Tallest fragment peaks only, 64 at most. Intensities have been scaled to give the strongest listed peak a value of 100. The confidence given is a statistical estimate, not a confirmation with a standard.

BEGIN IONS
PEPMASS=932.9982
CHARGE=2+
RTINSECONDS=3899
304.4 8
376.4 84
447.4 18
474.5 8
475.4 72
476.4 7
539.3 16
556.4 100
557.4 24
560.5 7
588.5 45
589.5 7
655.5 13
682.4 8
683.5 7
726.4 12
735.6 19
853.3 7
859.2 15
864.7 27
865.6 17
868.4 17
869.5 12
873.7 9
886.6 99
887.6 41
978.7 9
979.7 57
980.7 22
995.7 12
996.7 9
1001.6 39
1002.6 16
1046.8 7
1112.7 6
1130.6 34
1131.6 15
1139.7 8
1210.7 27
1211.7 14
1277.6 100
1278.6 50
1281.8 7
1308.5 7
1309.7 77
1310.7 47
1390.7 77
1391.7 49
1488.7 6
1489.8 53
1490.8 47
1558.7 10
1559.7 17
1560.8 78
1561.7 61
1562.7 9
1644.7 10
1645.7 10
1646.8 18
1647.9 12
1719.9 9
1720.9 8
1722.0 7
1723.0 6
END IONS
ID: [iTRAQ8plex]-AVIFEDC[Carbamidomethyl]AVPVANR
Certainty: near certain, 99%
Other contenders: n/a
Calculated monoisotopic mass: 1863.9820 Da | Explained intensity: 78% | Backbone bonds with an ion: 9 of 13
Annotated peaks: 1277.6 = y11, 556.4 = y5, 886.6 = y8, 376.4 = b1, 1390.7 = y12, 1309.7 = b9, 475.4 = b2, 979.7 = b6, 1489.8 = y13, 1278.6 = y11+i, 1391.7 = y12+i, 1310.7 = b9+i, 1490.8 = y13+i, 588.5 = b3, 887.6 = y8+i, 1001.6 = y9, 1130.6 = y10, 1210.7 = b8, 864.7 = b5, 557.4 = y5+i, 980.7 = b6+i, 735.6 = b4, 447.4 = a2, 865.6 = b5+i, 1002.6 = y9+i, 539.3 = y5-NH3, 1131.6 = y10+i, 1211.7 = b8+i, 655.5 = y6, 726.4 = y7, 1139.7 = b7, 560.5 = a3, 589.5 = b3+i, 1281.8 = a9, 476.4 = b2+i, 1112.7 = y10-H2O

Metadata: Species: Rattus rattus. Digestion: trypsin. Fragmentation: CID; instrument: LTQ Orbitrap Velos. Fragment masses are of low resolution, good to about 0.5 m/z.